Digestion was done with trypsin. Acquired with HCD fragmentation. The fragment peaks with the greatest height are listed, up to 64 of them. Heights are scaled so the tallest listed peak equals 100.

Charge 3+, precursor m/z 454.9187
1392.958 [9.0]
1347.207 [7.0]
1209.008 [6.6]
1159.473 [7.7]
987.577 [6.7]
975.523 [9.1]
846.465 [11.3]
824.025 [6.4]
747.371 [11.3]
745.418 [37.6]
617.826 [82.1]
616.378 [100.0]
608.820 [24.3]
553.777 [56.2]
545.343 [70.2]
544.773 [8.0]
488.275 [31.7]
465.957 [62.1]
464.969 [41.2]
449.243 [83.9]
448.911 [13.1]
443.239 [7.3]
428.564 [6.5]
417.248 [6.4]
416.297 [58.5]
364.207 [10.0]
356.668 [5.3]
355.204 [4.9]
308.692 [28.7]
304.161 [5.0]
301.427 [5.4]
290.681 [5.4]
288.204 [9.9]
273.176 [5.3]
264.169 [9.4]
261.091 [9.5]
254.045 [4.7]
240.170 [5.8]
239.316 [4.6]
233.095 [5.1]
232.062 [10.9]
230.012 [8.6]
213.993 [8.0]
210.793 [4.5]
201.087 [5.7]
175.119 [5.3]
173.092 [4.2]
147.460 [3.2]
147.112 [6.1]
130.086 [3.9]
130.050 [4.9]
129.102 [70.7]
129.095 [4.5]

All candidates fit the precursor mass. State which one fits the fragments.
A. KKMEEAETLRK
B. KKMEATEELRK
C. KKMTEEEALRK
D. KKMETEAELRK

It is D, KKMETEAELRK. The matched b and y ions number 8 for A, 10 for B, 11 for C and 14 for D.

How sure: 99%
Matched peaks:
129.102	b2++
130.086	y1-NH3
147.112	y1
173.092	EA-CO internal
201.087	EA internal
233.095	ME-CO internal
240.170	b2-NH3
261.091	ME internal
264.169	y4-H2O++
273.176	y4++
308.692	y5++
364.207	y6-H2O++
416.297	y3
448.911	precursor-H2O+++
449.243	precursor-NH3+++
544.773	y9-H2O++
545.343	y4
553.777	y9++
608.820	b10++
616.378	y5
617.826	y10++
745.418	y6
747.371	b6
846.465	y7
975.523	y8